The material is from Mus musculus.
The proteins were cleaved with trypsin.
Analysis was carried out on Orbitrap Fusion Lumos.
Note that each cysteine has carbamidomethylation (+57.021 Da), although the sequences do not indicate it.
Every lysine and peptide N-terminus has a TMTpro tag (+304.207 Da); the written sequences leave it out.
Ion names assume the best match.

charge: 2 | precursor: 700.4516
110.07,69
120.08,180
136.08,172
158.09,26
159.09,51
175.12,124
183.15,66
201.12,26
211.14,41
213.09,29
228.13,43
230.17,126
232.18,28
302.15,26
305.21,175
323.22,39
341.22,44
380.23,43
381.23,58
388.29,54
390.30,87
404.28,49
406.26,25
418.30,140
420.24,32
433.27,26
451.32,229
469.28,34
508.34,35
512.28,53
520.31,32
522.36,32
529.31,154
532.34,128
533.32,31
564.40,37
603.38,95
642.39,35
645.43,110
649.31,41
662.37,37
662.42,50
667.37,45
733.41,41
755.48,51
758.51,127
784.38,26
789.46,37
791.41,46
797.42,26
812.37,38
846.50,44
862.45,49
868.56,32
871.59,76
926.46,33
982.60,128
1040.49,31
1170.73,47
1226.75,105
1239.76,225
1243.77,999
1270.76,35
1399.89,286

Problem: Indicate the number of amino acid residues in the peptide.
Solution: The peptide is 10 residues long.

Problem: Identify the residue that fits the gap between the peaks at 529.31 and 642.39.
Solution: The gap comes to 113.08. The residue that fits is leucine or isoleucine (L/I), residue mass 113.08.

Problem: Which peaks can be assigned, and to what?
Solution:
175.12: y1 +R
529.31: y5
642.39: y6 +I
755.48: y7 +L
868.56: y8 +I
982.60: y9 +N
418.30: b1 +I
532.34: b2 +N
645.43: b3 +I
758.51: b4 +L
871.59: b5 +I
158.09: y1-17
302.15: y3-17
512.28: y5-17
390.30: a1
1399.89: prec
341.22: internal NIL
305.21: tag ion

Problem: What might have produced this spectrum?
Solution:
1. INILIPLSGR (confidence 99%)

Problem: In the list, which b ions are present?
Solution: b1, b2, b3, b4 and b5.

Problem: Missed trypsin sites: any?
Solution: Missed sites: 0.